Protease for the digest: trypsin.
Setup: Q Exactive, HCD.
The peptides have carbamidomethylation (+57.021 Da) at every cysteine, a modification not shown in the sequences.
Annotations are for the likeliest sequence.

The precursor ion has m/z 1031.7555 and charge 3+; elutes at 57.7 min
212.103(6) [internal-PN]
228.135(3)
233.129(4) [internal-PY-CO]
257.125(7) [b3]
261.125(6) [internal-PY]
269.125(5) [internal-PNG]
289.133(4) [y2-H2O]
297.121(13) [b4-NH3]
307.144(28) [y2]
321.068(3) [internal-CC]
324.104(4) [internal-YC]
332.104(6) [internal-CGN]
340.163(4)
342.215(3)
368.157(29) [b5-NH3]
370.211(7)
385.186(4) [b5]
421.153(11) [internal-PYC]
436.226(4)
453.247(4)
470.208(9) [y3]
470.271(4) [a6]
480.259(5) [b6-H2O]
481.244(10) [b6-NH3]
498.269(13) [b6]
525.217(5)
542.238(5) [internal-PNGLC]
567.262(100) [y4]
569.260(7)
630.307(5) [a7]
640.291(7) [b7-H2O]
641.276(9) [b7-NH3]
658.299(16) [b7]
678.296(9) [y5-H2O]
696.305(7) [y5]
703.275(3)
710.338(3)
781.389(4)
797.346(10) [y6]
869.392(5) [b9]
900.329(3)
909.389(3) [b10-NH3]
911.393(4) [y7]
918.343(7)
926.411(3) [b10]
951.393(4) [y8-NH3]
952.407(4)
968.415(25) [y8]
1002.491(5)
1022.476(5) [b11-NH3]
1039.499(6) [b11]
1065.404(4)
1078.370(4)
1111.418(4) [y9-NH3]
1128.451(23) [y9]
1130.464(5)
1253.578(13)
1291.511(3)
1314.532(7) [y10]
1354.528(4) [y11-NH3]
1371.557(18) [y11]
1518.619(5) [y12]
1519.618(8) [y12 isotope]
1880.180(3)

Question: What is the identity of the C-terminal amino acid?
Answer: Lysine, K.

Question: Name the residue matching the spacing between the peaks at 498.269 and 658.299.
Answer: Subtraction gives 160.030, which matches the residue mass of cysteine (C) with carbamidomethylation (160.031).

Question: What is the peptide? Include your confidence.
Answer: QAGGALCPNGLCCSEFGWCGNTEPYCK (confidence 99%)

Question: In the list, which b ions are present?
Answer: b3, b5, b6, b7, b9, b10 and b11.

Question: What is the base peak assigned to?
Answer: What appears at m/z 567.262 is y4, namely the last 4 residues (PYCK), charge 1+.

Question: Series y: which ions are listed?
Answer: y2, y3, y4, y5, y6, y7, y8, y9, y10, y11 and y12.